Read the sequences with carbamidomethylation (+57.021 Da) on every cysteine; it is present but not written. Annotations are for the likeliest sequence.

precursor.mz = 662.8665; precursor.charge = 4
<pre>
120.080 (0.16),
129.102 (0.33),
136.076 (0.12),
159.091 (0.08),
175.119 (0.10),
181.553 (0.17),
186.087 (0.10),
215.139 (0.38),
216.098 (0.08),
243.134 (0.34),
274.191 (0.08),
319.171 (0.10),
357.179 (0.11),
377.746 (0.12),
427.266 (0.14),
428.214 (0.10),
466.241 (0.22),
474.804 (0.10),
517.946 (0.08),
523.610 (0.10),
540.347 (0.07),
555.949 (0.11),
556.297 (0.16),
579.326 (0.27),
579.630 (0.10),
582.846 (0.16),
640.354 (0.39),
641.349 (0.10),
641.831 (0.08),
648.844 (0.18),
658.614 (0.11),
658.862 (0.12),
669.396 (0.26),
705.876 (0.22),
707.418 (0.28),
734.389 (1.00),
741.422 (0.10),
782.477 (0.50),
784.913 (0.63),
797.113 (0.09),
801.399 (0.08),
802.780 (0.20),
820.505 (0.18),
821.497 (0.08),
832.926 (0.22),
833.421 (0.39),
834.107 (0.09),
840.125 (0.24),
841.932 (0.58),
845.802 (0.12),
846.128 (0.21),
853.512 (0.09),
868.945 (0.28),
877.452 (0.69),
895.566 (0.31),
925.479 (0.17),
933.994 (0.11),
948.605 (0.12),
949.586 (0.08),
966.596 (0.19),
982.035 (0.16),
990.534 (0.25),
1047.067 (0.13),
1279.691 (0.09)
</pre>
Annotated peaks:
- 175.119: y1 +R
- 319.171: y3 +GS
- 466.241: y4 +F
- 579.326: y5 +I
- 707.418: y6 +K
- 820.505: y7 +I
- 948.605: y8 +K
- 474.804: y8²⁺
- 582.846: y10²⁺ +TD
- 1279.691: y11 +D
- 640.354: y11²⁺
- 705.876: y12²⁺ +M
- 734.389: y13²⁺ +G
- 784.913: y14²⁺ +T
- 523.610: y14³⁺
- 841.932: y15²⁺ +N
- 877.452: y16²⁺ +A
- 933.994: y17²⁺ +I
- 990.534: y18²⁺ +L
- 1047.067: y19²⁺ +I
- 802.780: y22³⁺ +NAK
- 845.802: y23³⁺ +E
- 243.134: b2 +IE
- 357.179: b3 +N
- 428.214: b4 +A
- 669.396: b6 +KI
- 782.477: b7 +L
- 895.566: b8 +I
- 966.596: b9 +A
- 832.926: y15-H2O²⁺
- 833.421: y15-NH3²⁺
- 868.945: y16-NH3²⁺
- 925.479: y17-NH3²⁺
- 215.139: a2
- 658.614: prec-NH3⁴⁺
- 186.087: int(NA)
- 216.098: int(NT)
- 427.266: int(NAKI)
- 120.080: immonium F
- 658.862: prec-NH3⁴⁺ isotope
Plausible peptides:
1. IENAKILIANTGMDTDKIKIFGSR	0.99
Molecular formula: C116H198N32O36S | Precursor mass error: +0.1 ppm | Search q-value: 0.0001 | From protein: T-complex protein 1 subunit beta (CCT2, P78371) | Protein's organism: Homo sapiens | Order taken from the database: T15-D16, G22-S23

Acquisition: Sample from Homo sapiens. The study asks whether N-terminal cysteine proteins are acetylated by NatA or oxidised by the oxygen-sensing enzyme ADO. Here, FLAG-tagged JunB was immunoprecipitated from ADO knockout HAP1 cells treated with control siRNA or siRNA against NAA10 or NAA20, with two biological replicates each. The JunB N-terminal acetylation status was then determined by LC-MS/MS. Flag-Trap immunoprecipitation of JUNB-FLAG, on-bead reduction (DTT), alkylation (chloroacetamide), overnight Arg-C digestion, C18 desalting; nanoLC (Ultimate 3000, EASY-spray) coupled to Orbitrap Eclipse, label-free DDA. The peptide ions were fragmented by HCD; the mass spectrometer was Orbitrap Eclipse.